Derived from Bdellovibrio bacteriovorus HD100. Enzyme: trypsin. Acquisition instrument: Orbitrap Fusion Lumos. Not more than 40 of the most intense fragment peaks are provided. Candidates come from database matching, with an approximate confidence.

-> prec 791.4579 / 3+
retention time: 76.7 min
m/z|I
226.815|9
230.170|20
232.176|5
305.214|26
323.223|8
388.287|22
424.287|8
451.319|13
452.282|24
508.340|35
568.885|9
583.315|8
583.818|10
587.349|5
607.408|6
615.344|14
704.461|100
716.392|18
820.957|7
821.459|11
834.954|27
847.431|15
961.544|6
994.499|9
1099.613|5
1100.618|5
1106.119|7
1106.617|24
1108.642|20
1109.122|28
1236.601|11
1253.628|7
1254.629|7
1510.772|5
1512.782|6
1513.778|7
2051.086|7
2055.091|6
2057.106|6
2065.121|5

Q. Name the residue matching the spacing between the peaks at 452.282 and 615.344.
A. The spacing of 163.062 matches tyrosine (Y), whose residue mass is 163.063.

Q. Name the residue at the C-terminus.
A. Lysine (K)

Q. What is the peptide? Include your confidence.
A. {"[TMTpro]-FYTMFNQK[TMTpro]PVGK[TMTpro]": "near certain"}

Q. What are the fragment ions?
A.
cleaved tag	305.214
a1+	424.287
y1+	451.319
b1+	452.282
y2+	508.340
y5++	568.885
a2+	587.349
y3+	607.408
b2+	615.344
y4+	704.461
b3+	716.392
b8++	834.954
b4+	847.431
b5+	994.499
b7+	1236.601

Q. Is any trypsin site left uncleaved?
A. Zero.

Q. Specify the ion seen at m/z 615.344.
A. That's b2+ at m/z 615.344, in other words the first 2 residues (FY), charge 1+.

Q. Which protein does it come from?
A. NADH dehydrogenase I chain E (nuoE, Q6MIR6), residues 68 to 79.

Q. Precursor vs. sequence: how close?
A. Referenced to the computed m/z of 791.4587, the error is -1.1 ppm.